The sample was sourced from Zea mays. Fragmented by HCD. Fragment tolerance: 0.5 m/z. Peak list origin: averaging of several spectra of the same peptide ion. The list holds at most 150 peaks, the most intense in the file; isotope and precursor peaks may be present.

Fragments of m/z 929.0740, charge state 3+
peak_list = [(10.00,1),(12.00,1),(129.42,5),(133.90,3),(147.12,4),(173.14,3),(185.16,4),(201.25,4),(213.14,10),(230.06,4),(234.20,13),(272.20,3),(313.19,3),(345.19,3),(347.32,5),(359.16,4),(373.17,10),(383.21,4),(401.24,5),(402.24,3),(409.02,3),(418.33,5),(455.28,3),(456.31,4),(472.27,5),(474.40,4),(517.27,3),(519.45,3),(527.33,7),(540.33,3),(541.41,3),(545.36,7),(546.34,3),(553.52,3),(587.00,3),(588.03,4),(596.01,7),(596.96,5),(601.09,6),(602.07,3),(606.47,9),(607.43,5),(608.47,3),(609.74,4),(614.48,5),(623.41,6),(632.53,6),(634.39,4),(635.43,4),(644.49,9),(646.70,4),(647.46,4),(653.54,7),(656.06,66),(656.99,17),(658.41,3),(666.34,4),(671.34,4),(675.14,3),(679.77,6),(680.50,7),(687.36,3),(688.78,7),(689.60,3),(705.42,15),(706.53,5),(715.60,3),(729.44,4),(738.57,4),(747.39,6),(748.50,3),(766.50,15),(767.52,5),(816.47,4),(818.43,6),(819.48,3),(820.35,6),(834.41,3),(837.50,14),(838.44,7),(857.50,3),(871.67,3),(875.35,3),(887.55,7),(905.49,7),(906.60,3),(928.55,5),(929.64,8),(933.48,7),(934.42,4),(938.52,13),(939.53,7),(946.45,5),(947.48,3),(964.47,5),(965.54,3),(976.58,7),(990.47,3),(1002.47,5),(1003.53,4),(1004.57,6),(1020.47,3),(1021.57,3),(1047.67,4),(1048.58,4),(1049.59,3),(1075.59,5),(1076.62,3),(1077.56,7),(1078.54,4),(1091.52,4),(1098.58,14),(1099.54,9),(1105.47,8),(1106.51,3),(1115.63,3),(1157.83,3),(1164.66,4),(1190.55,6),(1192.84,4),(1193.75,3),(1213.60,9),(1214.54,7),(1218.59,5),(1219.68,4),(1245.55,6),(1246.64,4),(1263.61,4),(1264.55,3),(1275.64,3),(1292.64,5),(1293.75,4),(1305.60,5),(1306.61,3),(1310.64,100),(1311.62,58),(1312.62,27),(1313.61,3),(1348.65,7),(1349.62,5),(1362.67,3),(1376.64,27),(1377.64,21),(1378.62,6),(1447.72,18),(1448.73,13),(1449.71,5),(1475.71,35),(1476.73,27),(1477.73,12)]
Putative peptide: GDIDASC[+57.0215]DRDLSAVPDC[+57.0215]TAC[+57.0215]STALSK - firm, 99%
Modifications: carbamidomethylation on C7, carbamidomethylation on C17 and carbamidomethylation on C20 | Formula: C109H181N33O46S3 | Matched intensity: 54% | Cleavages seen: 21 of 25 | Order not fixed by the main ion series: G1-D2, I3-D4, S6-D8
Annotated peaks:
- 147.12: y1
- 173.14: b2
- 234.20: y2
- 347.32: y3
- 373.17: a4
- 383.21: b4-H2O
- 401.24: b4
- 418.33: y4
- 472.27: b5
- 519.45: y5
- 606.47: y6
- 644.49: b12-H2O(2+)
- 656.06: y12(2+)
- 705.42: y13(2+)
- 766.50: y7
- 767.52: y7 iso1
- 834.41: b8
- 837.50: y8
- 838.44: y8 iso1
- 938.52: y9
- 939.53: y9 iso1
- 976.58: y18(2+)
- 990.47: b9
- 1098.58: y10
- 1099.54: y10 iso1
- 1105.47: b10
- 1106.51: b10 iso1
- 1213.60: y11
- 1214.54: y11 iso1
- 1218.59: b11
- 1219.68: b11 iso1
- 1292.64: y12-H2O
- 1293.75: y12-H2O iso1
- 1305.60: b12
- 1306.61: b12 iso1
- 1310.64: y12
- 1311.62: y12 iso1
- 1376.64: b13
- 1377.64: b13 iso1
- 1447.72: a14
- 1475.71: b14
- 1476.73: b14 iso1